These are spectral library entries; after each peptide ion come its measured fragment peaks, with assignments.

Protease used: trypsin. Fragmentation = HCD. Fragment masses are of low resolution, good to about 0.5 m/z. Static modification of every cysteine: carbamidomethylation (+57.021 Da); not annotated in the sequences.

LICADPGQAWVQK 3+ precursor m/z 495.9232
Mz=129.09, i=41, ion=y1-H2O
Mz=130.13, i=28
Mz=132.08, i=15
Mz=133.06, i=32
Mz=136.17, i=10
Mz=142.14, i=10
Mz=147.12, i=36, ion=y1
Mz=155.13, i=19
Mz=159.06, i=46, ion=imm. W
Mz=160.05, i=18
Mz=169.16, i=9
Mz=172.09, i=17
Mz=173.11, i=10
Mz=178.04, i=52
Mz=179.05, i=9
Mz=186.08, i=10
Mz=187.10, i=85
Mz=188.04, i=10
Mz=199.19, i=74, ion=a2
Mz=200.15, i=19
Mz=203.11, i=11
Mz=204.06, i=22
Mz=209.98, i=34
Mz=211.06, i=21
Mz=212.10, i=14
Mz=213.12, i=11
Mz=215.15, i=15
Mz=227.26, i=22, ion=b2
Mz=228.20, i=21
Mz=229.16, i=12
Mz=230.03, i=10
Mz=232.05, i=29
Mz=239.23, i=20
Mz=240.20, i=22
Mz=244.13, i=10
Mz=257.15, i=46, ion=y2-H2O
Mz=258.14, i=100, ion=y2-NH3
Mz=259.15, i=19
Mz=274.06, i=10
Mz=275.14, i=22, ion=y2
Mz=283.12, i=27
Mz=284.14, i=11
Mz=335.59, i=9
Mz=341.14, i=9
Mz=345.10, i=16
Mz=347.13, i=89
Mz=348.07, i=15
Mz=367.26, i=9
Mz=369.10, i=11
Mz=374.28, i=41, ion=y3
Mz=386.19, i=9
Mz=387.21, i=24, ion=b3
Mz=388.18, i=9
Mz=460.16, i=11
Mz=560.37, i=22, ion=y4
Mz=573.35, i=50, ion=b5
Mz=574.29, i=9, ion=b5 iso1
Mz=631.41, i=17, ion=y5
Mz=632.37, i=12
Mz=672.39, i=20
Mz=742.42, i=9
Mz=743.43, i=9
Mz=760.57, i=10
Mz=799.46, i=9
Certainty: 99%